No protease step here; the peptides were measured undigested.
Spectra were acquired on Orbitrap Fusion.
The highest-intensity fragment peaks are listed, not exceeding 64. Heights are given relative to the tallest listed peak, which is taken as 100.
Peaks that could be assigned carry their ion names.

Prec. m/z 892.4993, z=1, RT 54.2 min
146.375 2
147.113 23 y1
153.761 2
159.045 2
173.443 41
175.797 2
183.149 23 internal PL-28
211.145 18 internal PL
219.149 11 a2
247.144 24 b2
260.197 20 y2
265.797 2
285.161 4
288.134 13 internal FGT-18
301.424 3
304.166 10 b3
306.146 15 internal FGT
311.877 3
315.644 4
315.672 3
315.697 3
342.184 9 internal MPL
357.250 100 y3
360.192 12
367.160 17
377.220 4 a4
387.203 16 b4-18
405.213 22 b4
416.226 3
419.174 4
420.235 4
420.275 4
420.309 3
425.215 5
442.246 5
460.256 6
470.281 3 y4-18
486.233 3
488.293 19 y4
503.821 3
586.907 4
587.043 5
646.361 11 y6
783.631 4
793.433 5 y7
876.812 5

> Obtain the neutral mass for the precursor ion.
Subtract 1.00728 from the m/z and multiply the result by 1: 891.492 Da.

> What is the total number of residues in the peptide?
Length: 8 residues.

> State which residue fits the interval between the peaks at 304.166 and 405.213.
The interval measures 101.047 and matches threonine (T), residue mass 101.048.

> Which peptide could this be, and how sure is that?
VFGTMPLK
Posterior probability: 99%

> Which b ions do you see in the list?
b2, b3 and b4.

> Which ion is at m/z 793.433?
Assignment for m/z 793.433: y7, i.e. the last 7 residues (FGTMPLK), charge 1+.

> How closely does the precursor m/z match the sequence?
Since the calculated m/z is 892.4961, the error works out to +3.6 ppm.

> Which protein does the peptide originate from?
Exostosin-2 (EXT2, Q93063), residues 683 to 690.